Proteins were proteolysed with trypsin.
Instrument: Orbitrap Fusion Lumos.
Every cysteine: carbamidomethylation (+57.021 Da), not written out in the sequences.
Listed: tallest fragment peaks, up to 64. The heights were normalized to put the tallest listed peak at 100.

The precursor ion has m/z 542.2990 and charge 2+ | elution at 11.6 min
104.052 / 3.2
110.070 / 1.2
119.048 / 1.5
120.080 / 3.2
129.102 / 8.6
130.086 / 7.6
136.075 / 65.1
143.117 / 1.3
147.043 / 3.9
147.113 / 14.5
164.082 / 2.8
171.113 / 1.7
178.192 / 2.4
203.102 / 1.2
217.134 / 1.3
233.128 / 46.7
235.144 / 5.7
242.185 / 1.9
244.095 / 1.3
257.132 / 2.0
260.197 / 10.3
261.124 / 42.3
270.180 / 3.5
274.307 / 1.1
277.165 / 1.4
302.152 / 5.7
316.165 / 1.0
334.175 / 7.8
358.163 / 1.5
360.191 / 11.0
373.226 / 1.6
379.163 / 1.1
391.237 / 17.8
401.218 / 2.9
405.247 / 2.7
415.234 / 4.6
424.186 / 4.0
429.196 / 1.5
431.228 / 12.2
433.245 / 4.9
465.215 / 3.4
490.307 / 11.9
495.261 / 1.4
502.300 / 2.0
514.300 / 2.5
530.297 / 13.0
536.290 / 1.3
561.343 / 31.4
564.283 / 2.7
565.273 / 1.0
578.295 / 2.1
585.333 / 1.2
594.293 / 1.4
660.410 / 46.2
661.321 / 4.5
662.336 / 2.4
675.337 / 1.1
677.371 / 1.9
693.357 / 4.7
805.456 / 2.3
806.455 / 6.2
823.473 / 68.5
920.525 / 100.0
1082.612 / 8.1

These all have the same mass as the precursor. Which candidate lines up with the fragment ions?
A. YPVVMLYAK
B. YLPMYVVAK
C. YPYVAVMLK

C - YPYVAVMLK. A count of matched b and y ions gives 5 for A, 2 for B and 12 for C.

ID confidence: 99%
Annotation: 104.05: immonium M, 129.10: y1-H2O, 130.09: y1-NH3, 136.08: immonium Y, 143.12: internal VA-CO, 147.11: y1, 171.11: internal VA, 233.13: a2, 242.19: y2-H2O, 260.20: y2, 261.12: b2, 270.18: internal VAV, 302.15: internal AVM, 334.18: internal YVA, 360.19: internal PYV, 373.23: y3-H2O, 391.24: y3, 401.22: internal VAVM, 415.23: internal AVML, 424.19: b3, 431.23: internal PYVA, 433.25: internal YVAV, 490.31: y4, 530.30: internal PYVAV, 561.34: y5, 594.29: b5, 660.41: y6, 693.36: b6, 823.47: y7, 920.53: y8